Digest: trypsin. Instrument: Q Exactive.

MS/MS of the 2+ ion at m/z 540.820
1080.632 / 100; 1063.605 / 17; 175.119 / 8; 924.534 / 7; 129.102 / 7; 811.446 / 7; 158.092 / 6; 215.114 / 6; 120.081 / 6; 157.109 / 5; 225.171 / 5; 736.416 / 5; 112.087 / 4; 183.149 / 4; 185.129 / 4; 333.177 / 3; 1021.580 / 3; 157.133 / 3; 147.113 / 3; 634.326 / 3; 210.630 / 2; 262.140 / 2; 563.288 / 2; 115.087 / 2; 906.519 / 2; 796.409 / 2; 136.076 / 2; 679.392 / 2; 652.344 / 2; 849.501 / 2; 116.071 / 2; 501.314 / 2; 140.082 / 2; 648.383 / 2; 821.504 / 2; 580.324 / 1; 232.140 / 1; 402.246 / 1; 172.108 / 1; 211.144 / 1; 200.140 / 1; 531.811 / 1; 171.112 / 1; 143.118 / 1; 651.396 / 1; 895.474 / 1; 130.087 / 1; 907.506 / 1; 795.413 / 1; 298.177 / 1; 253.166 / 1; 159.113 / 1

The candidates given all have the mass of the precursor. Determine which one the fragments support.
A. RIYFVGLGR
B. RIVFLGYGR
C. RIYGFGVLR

A fits best. In terms of matched b and y ions, the counts are 12 for A, 6 for B and 5 for C.

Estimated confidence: 99%
Peak annotations:
1080.632	precursor
175.119	y1
924.534	y8
811.446	y7
158.092	y1-NH3
215.114	y2-NH3
120.081	Imm-F
157.109	y1-H2O
736.416	b6
112.087	Imm-R-NH3
906.519	b8
136.076	Imm-Y
679.392	b5
849.501	b7
501.314	y5
648.383	y6
821.504	a7
580.324	b4
232.140	y2
402.246	y4
531.811	precursor-H2O++
651.396	a5
907.506	y8-NH3
253.166	b2-NH3